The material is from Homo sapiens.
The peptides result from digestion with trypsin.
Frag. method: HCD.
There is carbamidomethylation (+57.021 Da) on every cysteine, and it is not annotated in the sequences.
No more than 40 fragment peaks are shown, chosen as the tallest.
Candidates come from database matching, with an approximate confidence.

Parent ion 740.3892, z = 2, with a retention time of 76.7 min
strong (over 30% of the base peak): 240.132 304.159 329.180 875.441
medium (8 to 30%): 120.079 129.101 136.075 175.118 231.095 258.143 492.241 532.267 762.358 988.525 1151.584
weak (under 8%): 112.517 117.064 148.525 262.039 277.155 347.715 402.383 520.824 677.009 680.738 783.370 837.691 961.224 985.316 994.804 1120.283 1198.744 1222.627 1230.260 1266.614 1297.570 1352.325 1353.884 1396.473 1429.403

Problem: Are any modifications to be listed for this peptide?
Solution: Yes, specifically carbamylation on the N-terminus.

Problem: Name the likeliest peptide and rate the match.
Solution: [Carbamyl]-TLAYIITELDER
Conf.: almost certain
Could also be: none

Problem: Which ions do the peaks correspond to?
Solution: 175.118: y1, 304.159: y2, 532.267: y4, 762.358: y6, 875.441: y7, 988.525: y8, 1151.584: y9, 1222.627: y10, 258.143: b2, 329.180: b3, 492.241: b4, 240.132: b2-H2O, 117.064: a1, 231.095: internal TE, 277.155: internal YI, 136.075: immonium Y

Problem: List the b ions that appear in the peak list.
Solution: b2, b3 and b4.

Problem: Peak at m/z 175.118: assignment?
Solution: The signal at m/z 175.118 corresponds to y1, namely the last residue (R), charge 1+.

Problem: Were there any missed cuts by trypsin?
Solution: No missed cleavages.